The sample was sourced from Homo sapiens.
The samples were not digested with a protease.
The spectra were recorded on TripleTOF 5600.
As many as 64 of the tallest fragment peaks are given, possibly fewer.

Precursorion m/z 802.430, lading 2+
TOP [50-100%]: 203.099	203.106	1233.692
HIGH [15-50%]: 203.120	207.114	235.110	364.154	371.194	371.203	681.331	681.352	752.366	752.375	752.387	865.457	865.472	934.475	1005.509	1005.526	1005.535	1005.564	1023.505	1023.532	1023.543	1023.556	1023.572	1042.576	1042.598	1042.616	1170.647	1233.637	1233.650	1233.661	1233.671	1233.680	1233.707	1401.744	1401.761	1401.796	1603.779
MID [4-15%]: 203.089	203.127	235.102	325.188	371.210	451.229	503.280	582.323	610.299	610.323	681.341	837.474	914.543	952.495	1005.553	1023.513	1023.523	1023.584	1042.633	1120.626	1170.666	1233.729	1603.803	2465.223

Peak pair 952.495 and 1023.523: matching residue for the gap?
The difference is 71.028, which corresponds to alanine (A), residue mass 71.037.

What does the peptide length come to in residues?
It contains 16 residues.

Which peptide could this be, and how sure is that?
  PLFDHAALSAPLPAPS (99%)

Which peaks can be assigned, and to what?
203.106,y2
371.194,y4
610.299,b5
681.331,b6
752.375,b7
865.457,b8
934.475,b9-H2O
952.495,b9
1005.509,b10-H2O
1023.523,b10
1233.661,b12
1401.761,b14
Another precursor seems to contribute: SFEAQGALANIAVDKA [z=2] - b2 235.110, b3 364.154, y5 503.280, y11 1042.598, y12 1170.647